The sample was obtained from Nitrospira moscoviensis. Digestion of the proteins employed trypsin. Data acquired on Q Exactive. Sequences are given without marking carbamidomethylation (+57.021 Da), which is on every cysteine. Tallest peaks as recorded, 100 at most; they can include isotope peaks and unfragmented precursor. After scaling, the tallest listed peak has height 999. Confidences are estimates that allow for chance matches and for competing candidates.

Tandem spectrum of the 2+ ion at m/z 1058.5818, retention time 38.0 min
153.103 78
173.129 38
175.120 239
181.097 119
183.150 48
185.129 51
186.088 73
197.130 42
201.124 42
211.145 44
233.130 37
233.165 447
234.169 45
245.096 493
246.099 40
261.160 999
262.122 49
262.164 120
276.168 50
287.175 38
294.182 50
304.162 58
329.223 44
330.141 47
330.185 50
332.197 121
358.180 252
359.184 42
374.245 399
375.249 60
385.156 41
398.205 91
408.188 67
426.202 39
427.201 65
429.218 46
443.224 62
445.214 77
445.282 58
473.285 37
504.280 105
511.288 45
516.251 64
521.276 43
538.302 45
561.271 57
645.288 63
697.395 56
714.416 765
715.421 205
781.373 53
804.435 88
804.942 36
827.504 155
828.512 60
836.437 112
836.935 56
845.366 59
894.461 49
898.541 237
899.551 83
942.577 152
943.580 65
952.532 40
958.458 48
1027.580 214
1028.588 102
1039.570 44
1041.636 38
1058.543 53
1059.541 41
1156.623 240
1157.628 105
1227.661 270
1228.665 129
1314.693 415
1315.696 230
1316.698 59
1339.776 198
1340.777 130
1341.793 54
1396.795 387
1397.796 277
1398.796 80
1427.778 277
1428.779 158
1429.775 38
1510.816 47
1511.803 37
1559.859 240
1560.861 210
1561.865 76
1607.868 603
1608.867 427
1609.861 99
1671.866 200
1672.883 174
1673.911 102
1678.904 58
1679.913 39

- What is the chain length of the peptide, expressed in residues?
  Length: 19 residues.

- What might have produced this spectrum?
  IFLAPM[Oxidation]LSAEEALPLSLER
Confidence in the match: probable, 90%

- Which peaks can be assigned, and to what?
  261.160 b2+
714.416 y6+
1607.868 y15-CH4SO+
245.096 internal PM[Oxidation]
233.165 a2+
1608.867 y15-CH4SO+ 13C
1314.693 y12+
374.245 b3+
1427.778 y13+
1227.661 y11+
358.180 internal PM[Oxidation]L
1156.623 y10+
175.120 y1+
898.541 y8+
1315.696 y12+ 13C
1027.580 y9+
715.421 y6+ 13C
1671.866 y15+
1672.883 y15+ 13C
1428.779 y13+ 13C
827.504 y7+
1228.665 y11+ 13C
332.197 internal FLA
262.164 b2+ 13C
836.437 y15++
1157.628 y10+ 13C
504.280 y4+
1028.588 y9+ 13C
1609.861 y15-CH4SO+ 13C2
804.435 y15-CH4SO++
899.551 y8+ 13C
445.214 internal PM[Oxidation]LS
516.251 internal PM[Oxidation]LSA
828.512 y7+ 13C
375.249 b3+ 13C
1316.698 y12+ 13C2
1678.904 y16-CH4SO+
445.282 b4+
304.162 y2+
697.395 y6-NH3+
836.935 y15++ 13C
185.129 internal LA
183.150 internal LP-CO
1510.816 y14-CH4SO+
429.218 internal LAPM[Oxidation]
234.169 a2+ 13C
211.145 internal LP
201.124 internal LS
359.184 internal PM[Oxidation]L 13C
246.099 internal PM[Oxidation] 13C
1679.913 y16-CH4SO+ 13C
1429.775 y13+ 13C2
173.129 internal LS-CO
804.942 y15-CH4SO++ 13C